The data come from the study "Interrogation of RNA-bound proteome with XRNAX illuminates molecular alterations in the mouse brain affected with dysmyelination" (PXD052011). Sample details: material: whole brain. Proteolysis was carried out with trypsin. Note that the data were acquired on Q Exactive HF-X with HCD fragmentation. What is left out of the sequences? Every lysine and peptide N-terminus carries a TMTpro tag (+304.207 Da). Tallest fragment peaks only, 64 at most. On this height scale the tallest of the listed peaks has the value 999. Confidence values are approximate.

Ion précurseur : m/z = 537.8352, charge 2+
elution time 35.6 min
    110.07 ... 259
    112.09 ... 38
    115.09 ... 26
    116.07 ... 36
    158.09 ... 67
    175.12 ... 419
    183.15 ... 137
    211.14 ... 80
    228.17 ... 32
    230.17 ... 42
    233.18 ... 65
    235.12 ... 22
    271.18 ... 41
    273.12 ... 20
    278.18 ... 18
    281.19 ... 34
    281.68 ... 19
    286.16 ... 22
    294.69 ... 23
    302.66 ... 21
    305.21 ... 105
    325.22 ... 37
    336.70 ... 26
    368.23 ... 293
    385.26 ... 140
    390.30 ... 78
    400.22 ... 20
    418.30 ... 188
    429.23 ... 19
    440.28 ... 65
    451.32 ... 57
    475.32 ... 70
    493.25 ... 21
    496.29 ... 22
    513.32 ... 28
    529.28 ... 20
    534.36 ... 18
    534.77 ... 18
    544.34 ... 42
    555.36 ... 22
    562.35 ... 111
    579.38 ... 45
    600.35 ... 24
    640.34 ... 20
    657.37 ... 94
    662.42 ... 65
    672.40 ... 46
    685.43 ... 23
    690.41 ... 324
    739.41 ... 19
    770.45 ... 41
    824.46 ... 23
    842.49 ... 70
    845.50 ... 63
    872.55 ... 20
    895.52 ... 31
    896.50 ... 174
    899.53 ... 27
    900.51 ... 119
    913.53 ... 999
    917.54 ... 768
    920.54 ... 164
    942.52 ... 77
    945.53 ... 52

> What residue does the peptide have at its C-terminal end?
Arginine (R).

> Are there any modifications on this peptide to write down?
Nope.

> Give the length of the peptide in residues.
It has 7 residues.

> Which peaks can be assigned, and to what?
Imm-R-NH3 112.09
y1-NH3 158.09
y1 175.12
y2-NH3 271.18
GSQ internal 273.12
whole tag 305.21
y3-NH3 368.23
y3 385.26
a1 390.30
b1 418.30
b2 475.32
y4-NH3 496.29
y4 513.32
a3 534.36
b3-H2O 544.34
b3 562.35
y5 600.35
y6-NH3 640.34
y6 657.37
a4 662.42
b4-H2O 672.40
b4 690.41

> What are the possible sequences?
LGSQPIR
Assignment confidence: confident, 99%
Alternative assignments: none found

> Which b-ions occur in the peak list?
b1, b2, b3 and b4.

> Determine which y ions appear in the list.
y1, y3, y4, y5 and y6.

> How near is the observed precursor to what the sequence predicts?
Using the theoretical m/z of 537.8332, one obtains an error of +3.8 ppm.